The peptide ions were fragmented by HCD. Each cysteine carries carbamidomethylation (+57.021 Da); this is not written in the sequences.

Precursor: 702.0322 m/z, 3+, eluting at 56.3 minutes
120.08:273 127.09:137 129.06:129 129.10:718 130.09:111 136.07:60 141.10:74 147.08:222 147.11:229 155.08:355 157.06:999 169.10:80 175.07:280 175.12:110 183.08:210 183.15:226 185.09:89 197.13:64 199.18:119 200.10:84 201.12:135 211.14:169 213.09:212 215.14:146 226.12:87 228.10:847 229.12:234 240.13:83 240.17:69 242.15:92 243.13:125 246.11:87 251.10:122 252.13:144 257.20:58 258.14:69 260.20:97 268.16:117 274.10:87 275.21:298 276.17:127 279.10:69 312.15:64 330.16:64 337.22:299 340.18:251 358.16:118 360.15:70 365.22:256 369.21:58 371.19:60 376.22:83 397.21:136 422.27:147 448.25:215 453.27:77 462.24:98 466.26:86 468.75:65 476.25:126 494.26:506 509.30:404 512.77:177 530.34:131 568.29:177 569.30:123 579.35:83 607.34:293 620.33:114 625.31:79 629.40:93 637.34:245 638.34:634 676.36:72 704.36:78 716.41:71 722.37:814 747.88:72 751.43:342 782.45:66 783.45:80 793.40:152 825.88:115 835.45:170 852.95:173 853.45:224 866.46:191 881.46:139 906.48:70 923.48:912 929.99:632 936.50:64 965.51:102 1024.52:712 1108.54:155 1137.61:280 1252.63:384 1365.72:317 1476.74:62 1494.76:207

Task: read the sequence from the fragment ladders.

The precursor has m/z 702.0322 and charge 3+, which gives a neutral mass of 2103.075 Da.

y fragments, read from the C-terminus, starting with one water and one proton (19.018):
y1 147.11: +128.09 = K
y2 275.21: +128.10 = K
y3 422.27: +147.06 = F
y4 509.30: +87.03 = S
y5 638.34: +129.04 = E
y6 751.43: +113.09 = L/I
y7 866.46: +115.03 = D
y8 923.48: +57.02 = G
y9 1024.52: +101.04 = T
y10 1137.61: +113.09 = L/I
y11 1252.63: +115.02 = D
y12 1365.72: +113.09 = L/I
y13 1494.76: +129.04 = E
From the final y ion to the full peptide (MH+): 609.32 = a gap that this step does not resolve

b ions, from the N-terminus, starting at a proton (1.007):
b2 175.07: +174.06 = a gap consistent with S + S
b3 246.11: +71.04 = A

b 246.11 plus y 1494.76 differs from the neutral mass plus two protons by 364.22 = a gap that this step does not resolve

That gives [174.06]A[364.22]ELDLTGDLESFKK; these steps do not settle the rest. I and L are not distinguished.

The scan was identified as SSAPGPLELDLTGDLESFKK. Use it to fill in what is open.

SS weighs 174.064, for the gap of 174.06.
PGPL weighs 364.211, for the gap of 364.22.
Calculated mass 2103.074 Da; observed 2103.075 Da.

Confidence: very high, 99%
Assignments: y1 147.11, y2 275.21, y3 422.27, y4 509.30, y5 638.34, y6 751.43, y6^2+ 376.22, y7 866.46, y8 923.48, y8^2+ 462.24, y9 1024.52, y9^2+ 512.77, y10 1137.61, y10^2+ 569.30, y11 1252.63, y12 1365.72, y13 1494.76, y13^2+ 747.88, y15^2+ 852.95, y16^2+ 881.46, y17^2+ 929.99, y18^2+ 965.51, b2 175.07, b3 246.11, y1-H2O 129.10, y1-NH3 130.09, y2-H2O 257.20, y5-H2O 620.33, y13-H2O 1476.74, b2-H2O 157.06, b3-H2O 228.10, a2 147.08, internal PG-CO 127.09, internal AP-CO 141.10, internal PG 155.08, internal AP 169.10, internal PL-CO 183.15, internal LT-H2O 197.13, internal LD-CO 201.12, internal PL 211.14, internal LT 215.14, internal APG 226.12, internal LD 229.12, internal LE 243.13, internal PGP 252.13, internal GPL 268.16, internal TGD 274.10, internal FK 276.17, internal DLT-H2O 312.15, internal DLT 330.16, internal PLE 340.18, internal ELD 358.16, internal PGPL 365.22, internal GPLE 397.21, internal PLEL 453.27, internal PGPLE 494.26, internal PLELD 568.29, internal PGPLEL 607.34, imm(F) 120.08, y15^2+ isotope 853.45